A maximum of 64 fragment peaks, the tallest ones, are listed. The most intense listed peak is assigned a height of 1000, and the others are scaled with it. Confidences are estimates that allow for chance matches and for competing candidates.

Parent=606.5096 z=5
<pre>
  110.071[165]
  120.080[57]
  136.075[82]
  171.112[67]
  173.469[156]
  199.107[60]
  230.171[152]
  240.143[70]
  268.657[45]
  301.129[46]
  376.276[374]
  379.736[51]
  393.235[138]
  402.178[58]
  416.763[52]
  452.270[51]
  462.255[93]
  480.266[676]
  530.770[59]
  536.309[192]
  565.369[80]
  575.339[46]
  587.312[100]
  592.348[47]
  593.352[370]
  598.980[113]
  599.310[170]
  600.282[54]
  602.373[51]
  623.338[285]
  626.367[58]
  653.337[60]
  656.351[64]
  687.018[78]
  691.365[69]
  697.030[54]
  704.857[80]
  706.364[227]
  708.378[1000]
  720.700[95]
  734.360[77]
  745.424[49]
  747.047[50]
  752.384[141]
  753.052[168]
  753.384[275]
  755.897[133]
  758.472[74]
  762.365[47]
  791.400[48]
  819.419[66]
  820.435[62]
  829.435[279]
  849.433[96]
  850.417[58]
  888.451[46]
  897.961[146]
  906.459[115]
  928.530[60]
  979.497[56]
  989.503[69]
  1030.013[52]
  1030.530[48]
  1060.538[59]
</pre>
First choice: [TMT6plex]-YSIDPTTYHFVTHLAM[Oxidation]GPESC[Carbamidomethyl]K[TMT6plex] (confidence 90%)
PTMs: a TMT 6/10/11-plex tag on the N-terminus, oxidation on M16, carbamidomethylation on C21 and a TMT 6/10/11-plex tag on K22 | Elemental formula: C130[13C]8H208N30[15N]2O40S2 | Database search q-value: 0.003 | Neutral mass: 3027.512 Da
Explained peaks: 110.071 is imm. H | 120.080 is imm. F | 136.075 is imm. Y | 171.112 is internal PT-CO | 199.107 is internal PT | 230.171 is tag ion | 268.657 is y2++ | 301.129 is internal YH | 376.276 is y1+ | 393.235 is b1+ | 402.178 is internal TYH | 452.270 is a2+ | 462.255 is b2-H2O+ | 480.266 is b2+ | 536.309 is y2+ | 575.339 is b3-H2O+ | 593.352 is b3+ | 600.282 is internal PTTYH | 623.338 is y3+ | 708.378 is b4+ | 752.384 is y4+ | 849.433 is y5+ | 850.417 is y20+++ | 979.497 is b15-H2O++ | 1060.538 is y8-CH4SO+

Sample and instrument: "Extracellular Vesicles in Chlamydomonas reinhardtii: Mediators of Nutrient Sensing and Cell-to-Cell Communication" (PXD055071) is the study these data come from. Species: Chlamydomonas reinhardtii. Peptides were produced with trypsin as the protease. Spectra were recorded on Orbitrap Fusion using HCD fragmentation.